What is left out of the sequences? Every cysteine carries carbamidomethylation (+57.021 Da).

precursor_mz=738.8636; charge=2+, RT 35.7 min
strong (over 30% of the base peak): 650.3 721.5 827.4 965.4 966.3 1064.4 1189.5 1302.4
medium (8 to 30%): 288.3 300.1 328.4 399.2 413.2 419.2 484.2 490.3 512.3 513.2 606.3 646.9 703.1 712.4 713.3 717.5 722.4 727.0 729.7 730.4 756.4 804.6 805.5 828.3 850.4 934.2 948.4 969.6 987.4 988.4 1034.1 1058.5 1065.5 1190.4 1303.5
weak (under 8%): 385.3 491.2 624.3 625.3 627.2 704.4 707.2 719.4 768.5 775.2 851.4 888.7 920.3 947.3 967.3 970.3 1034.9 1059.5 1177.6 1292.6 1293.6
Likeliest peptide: AIDLVDEACAMIR - very high, 99%
Modified residues: only the fixed ones
Elemental formula: C61H105N17O21S2
Share of listed intensity explained: 72%
Bonds covered: 11 of 12
Protein match: Chaperone protein ClpB (clpB, A0ABT5UIP6)
Protein positions: 395-407
Protein's organism: Eubacterium limosum
Observed mass: 1475.713 Da
Fragment annotation:
- y2, 288.3
- b3, 300.1
- a4, 385.3
- b4, 413.2
- y3, 419.2
- a5, 484.2
- y4, 490.3
- y4 isotope, 491.2
- b5, 512.3
- b6, 627.2
- y11++, 646.9
- y5, 650.3
- y6-NH3, 704.4
- y6, 721.5
- y6 isotope, 722.4
- p-H2O++, 729.7
- b7, 756.4
- b8, 827.4
- b8 isotope, 828.3
- y7, 850.4
- y7 isotope, 851.4
- y8-H2O, 947.3
- y8-NH3, 948.4
- y8, 965.4
- y8 isotope, 966.3
- b9, 987.4
- b9 isotope, 988.4
- b10, 1058.5
- b10 isotope, 1059.5
- y9, 1064.4
- y9 isotope, 1065.5
- y10, 1177.6
- b11, 1189.5
- b11 isotope, 1190.4
- y11, 1292.6
- y11 isotope, 1293.6
- b12, 1302.4
- b12 isotope, 1303.5

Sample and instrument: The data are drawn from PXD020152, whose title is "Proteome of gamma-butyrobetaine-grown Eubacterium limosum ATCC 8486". The sample comes from Eubacterium limosum. Recorded for this sample: strain: ATCC 8486; genome: CP019962.1; material: cells; treatment: gamma-butyrobetaine as growth substrate; dose: 50 mM; medium: defined anaerobic low salt medium. Digestion enzyme: trypsin. Instrument for these spectra: Orbitrap Fusion. Fragment m/z values are accurate only to about 0.5.